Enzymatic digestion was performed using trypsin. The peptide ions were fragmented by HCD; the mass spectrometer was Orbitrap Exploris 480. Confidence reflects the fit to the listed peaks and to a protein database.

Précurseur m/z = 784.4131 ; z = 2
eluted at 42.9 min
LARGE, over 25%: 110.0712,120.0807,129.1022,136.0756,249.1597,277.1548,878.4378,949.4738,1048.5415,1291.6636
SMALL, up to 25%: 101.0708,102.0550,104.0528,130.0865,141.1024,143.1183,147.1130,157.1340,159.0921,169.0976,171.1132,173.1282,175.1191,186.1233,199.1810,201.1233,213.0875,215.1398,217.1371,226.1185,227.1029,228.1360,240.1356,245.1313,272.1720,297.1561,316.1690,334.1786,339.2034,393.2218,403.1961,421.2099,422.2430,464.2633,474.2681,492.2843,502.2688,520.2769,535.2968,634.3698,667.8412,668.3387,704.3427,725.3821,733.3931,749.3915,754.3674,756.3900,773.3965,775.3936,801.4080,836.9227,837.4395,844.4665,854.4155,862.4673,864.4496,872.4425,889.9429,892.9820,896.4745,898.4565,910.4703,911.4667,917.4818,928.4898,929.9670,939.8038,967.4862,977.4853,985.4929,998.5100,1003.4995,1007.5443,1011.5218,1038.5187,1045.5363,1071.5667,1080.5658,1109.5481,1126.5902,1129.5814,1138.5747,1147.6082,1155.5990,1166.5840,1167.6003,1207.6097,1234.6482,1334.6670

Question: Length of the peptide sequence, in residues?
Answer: Its length is 15 residues.

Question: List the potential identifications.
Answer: YLGSVVAEDVAAFAR - almost certain

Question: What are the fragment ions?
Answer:
y1	175.12
y3	393.22
y4	464.26
y5	535.30
y6	634.37
y7	749.39
y8	878.44
y9	949.47
y10	1048.54
y11	1147.61
y12	1234.65
y13	1291.66
b2	277.15
b3	334.18
b4	421.21
b5	520.28
y11-18	1129.58
b3-18	316.17
b4-18	403.20
b5-18	502.27
b8-18	801.41
a2	249.16
a5	492.28
precursor-18(2+)	775.39
int LG-28	143.12
int LG	171.11
imm(E)	102.06
imm(F)	120.08
imm(Y)	136.08